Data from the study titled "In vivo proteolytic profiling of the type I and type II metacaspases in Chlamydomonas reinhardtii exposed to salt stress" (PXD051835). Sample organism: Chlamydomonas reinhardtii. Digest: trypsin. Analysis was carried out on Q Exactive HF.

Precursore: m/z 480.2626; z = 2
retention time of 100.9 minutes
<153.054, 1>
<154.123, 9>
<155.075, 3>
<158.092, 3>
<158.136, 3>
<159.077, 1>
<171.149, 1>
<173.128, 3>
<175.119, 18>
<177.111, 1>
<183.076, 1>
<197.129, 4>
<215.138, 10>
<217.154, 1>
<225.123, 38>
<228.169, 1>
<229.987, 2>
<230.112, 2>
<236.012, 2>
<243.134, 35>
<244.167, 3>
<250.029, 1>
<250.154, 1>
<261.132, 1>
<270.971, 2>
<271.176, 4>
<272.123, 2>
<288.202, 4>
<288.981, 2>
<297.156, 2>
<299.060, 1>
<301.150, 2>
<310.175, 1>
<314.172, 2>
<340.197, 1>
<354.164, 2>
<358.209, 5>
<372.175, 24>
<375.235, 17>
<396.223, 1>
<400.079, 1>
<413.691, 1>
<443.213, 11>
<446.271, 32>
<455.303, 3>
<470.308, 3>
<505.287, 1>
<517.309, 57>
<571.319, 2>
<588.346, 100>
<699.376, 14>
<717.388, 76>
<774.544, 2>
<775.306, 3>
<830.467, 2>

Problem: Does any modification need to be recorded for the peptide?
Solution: Yes, it is modified: acetylation on the N-terminus.

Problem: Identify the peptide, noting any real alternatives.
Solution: (ac)-SIEAAASLR (99%)

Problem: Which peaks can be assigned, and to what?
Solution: 175.119 -> y1 | 288.202 -> y2 | 375.235 -> y3 | 446.271 -> y4 | 517.309 -> y5 | 588.346 -> y6 | 717.388 -> y7 | 830.467 -> y8 | 243.134 -> b2 | 372.175 -> b3 | 443.213 -> b4 | 158.092 -> y1-NH3 | 271.176 -> y2-NH3 | 358.209 -> y3-NH3 | 250.154 -> y5-H2O 2+ | 571.319 -> y6-NH3 | 699.376 -> y7-H2O | 225.123 -> b2-H2O | 354.164 -> b3-H2O | 215.138 -> a2 | 159.077 -> int(AS) | 230.112 -> int(AAS) | 272.123 -> int(EAA) | 301.150 -> int(AAAS) | 314.172 -> int(IEA)

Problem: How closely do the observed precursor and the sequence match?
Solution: The m/z calculates to 480.2615, so the error is +2.4 ppm.

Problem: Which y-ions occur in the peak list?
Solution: y1, y2, y3, y4, y5, y6, y7 and y8.

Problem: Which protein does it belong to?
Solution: Uncharacterized protein (CHLRE_01g057061v5, A0A2K3E8F3), residues 2 to 10.

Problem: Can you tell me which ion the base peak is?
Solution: At m/z 588.346 the ion is y6, which denotes the last 6 residues (AAASLR), charge 1+.